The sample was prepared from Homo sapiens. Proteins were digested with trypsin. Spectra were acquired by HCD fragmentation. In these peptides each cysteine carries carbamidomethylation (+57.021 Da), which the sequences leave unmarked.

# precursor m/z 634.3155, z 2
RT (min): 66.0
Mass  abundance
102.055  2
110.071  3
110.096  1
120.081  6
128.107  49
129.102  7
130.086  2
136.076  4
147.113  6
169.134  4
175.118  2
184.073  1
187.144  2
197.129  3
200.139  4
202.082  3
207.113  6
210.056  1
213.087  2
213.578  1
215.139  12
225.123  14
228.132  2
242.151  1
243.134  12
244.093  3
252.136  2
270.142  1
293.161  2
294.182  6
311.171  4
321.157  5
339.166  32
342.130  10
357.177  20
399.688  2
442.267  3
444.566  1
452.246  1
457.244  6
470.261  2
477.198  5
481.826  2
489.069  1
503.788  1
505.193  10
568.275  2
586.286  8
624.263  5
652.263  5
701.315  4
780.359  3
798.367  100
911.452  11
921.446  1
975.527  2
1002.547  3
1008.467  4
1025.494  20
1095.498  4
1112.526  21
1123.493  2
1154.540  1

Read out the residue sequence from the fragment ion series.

The 2+ precursor at m/z 634.3155 corresponds to a neutral mass of 1266.616 Da.

y series, read from the C-terminus, starting from water plus a proton (19.018):
y1 147.113: +128.095 = K
y2 294.182: +147.069 = F
y3 457.244: +163.062 = Y
y4 586.286: +129.042 = E
y5 701.315: +115.029 = D
y6 798.367: +97.052 = P
y7 911.452: +113.085 = L/I
y8 1025.494: +114.042 = N
y9 1112.526: +87.032 = S
Final y -> MH+: 155.10 = L/I with the terminal +42.01

Starting from a proton (1.007), the b series reads from the N-terminus:
b2 243.134: +242.127 = a gap that may be E + L/I, or K + N (this step gives no order)
b3 357.177: +114.043 = N
b4 470.261: +113.084 = L/I

Record: peptide [Acetyl]-ISNIPDEYFK, matched; mass 1266.613 Da, calculated. Telling L from I takes more than these masses.

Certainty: high
Annotation:
y6	798.37
a1	128.11
b3-H2O	339.17
y9	1112.53
y8	1025.49
b3	357.18
b2-H2O	225.12
b2	243.13
a2	215.14
y7	911.45
PDEY internal	505.19
PDE internal	342.13
y4	586.29
y1-H2O	129.10
y3	457.24
y1	147.11
y2	294.18
immonium F	120.08
PDEYF internal	652.26
y9-NH3	1095.50
y5	701.32
y8-NH3	1008.47
immonium Y	136.08
NI-CO internal	200.14
SN internal	202.08
a4	442.27
y6-H2O	780.36
b4	470.26
y6 2+	399.69
PD internal	213.09
y1-NH3	130.09
immonium E	102.06
NI internal	228.13
y4-H2O	568.28
b4-H2O	452.25
SN-H2O internal	184.07